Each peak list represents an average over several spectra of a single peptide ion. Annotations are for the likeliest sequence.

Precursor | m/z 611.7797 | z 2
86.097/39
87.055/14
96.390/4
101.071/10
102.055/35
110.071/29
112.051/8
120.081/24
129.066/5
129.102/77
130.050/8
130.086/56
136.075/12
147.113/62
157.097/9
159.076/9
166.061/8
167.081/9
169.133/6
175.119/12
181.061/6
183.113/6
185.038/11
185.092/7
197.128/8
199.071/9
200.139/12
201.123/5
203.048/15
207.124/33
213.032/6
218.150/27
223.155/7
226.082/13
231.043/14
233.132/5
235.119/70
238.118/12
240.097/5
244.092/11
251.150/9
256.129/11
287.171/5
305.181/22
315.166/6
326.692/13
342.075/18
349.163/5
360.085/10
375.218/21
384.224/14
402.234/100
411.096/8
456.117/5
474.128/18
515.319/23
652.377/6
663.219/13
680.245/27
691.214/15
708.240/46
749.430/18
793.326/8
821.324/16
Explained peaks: {"86.097": "immonium L/I", "87.055": "immonium N", "102.055": "immonium E", "110.071": "immonium H", "129.102": "y1-H2O", "130.086": "y1-NH3", "147.113": "y1", "157.097": "internal PS-CO", "159.076": "internal SA", "167.081": "internal PS-H2O", "185.092": "internal PS", "200.139": "y2-H2O", "201.123": "y2-NH3", "203.048": "a2", "207.124": "internal PH-CO", "213.032": "b2-H2O", "218.150": "y2", "223.155": "internal HI-CO", "226.082": "internal EN-H2O", "231.043": "b2", "235.119": "internal PH", "238.118": "internal PSA-H2O", "244.092": "internal EN", "251.150": "internal HI", "256.129": "internal PSA", "287.171": "y3-H2O", "305.181": "y3", "326.692": "y6 2+", "342.075": "b3-H2O", "349.163": "internal NPH", "360.085": "b3", "375.218": "y7 2+", "384.224": "y4-H2O", "402.234": "y4", "456.117": "b4-H2O", "474.128": "b4", "515.319": "y5", "652.377": "y6", "680.245": "a6", "691.214": "b6-NH3", "708.240": "b6", "749.430": "y7", "793.326": "a7", "821.324": "b7"}
What it could be:
1. C[Pyro-carbamidomethyl]SENPHIPSAK	0.99
Modifications: cyclised carbamidomethylation on C1; Calculated mass: 1221.5448 Da; Bond coverage: 9 of 10; Order taken from the database: C1-S2

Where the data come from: The sample derives from Escherichia coli. Note that fragmentation was by HCD.